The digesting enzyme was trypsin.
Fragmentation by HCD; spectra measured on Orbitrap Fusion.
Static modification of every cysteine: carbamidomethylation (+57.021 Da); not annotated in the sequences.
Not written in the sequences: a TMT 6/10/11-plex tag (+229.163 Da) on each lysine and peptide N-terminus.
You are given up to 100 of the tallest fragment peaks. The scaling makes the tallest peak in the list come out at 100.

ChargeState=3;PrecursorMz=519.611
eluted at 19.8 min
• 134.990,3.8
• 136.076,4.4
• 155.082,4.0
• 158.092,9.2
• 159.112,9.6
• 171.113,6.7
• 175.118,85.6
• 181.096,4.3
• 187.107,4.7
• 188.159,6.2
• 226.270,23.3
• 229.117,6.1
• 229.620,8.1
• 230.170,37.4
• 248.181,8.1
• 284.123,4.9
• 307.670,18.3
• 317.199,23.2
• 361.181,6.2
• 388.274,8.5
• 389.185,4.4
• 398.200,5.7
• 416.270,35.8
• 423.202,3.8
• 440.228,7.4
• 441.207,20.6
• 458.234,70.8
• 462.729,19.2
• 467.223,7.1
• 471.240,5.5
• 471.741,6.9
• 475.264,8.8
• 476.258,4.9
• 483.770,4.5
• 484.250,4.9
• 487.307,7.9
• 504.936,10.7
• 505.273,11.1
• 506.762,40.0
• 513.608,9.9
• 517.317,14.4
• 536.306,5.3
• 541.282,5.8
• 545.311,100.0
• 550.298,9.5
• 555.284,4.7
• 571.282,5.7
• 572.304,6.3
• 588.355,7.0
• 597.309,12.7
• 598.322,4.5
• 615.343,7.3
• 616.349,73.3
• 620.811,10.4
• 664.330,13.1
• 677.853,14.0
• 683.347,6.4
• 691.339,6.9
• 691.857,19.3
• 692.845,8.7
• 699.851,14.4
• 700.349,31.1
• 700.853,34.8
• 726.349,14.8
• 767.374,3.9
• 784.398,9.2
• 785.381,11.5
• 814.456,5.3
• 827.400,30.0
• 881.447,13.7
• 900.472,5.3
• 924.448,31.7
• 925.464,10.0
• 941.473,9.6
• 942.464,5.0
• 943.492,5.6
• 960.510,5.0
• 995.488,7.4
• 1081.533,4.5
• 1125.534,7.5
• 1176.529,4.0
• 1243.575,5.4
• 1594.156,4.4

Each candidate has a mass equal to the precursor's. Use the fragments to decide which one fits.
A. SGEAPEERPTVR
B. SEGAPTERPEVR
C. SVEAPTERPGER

Answer: C

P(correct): 0.99
Annotated peaks: 175.12 [y1]; 361.18 [y3]; 181.10 [y3²⁺]; 458.23 [y4]; 229.62 [y4²⁺]; 307.67 [y5²⁺]; 941.47 [y8]; 471.24 [y8²⁺]; 506.76 [y9²⁺]; 571.28 [y10²⁺]; 620.81 [y11²⁺]; 317.20 [b1]; 416.27 [b2]; 545.31 [b3]; 616.35 [b4]; 814.46 [b6]; 943.49 [b7]; 550.30 [b8²⁺]; 691.86 [b11²⁺]; 158.09 [y1-NH3]; 440.23 [y4-H2O]; 441.21 [y4-NH3]; 597.31 [y5-NH3]; 726.35 [y6-NH3]; 827.40 [y7-NH3]; 924.45 [y8-NH3]; 462.73 [y8-NH3²⁺]; 995.49 [y9-NH3]; 683.35 [b11-NH3²⁺]; 388.27 [a2]; 517.32 [a3]; 588.36 [a4]; 513.61 [precursor-H2O³⁺]; 155.08 [PG internal]; 229.12 [VE internal]; 284.12 [PGE internal]; 484.25 [PTER internal]; 230.17 [whole tag]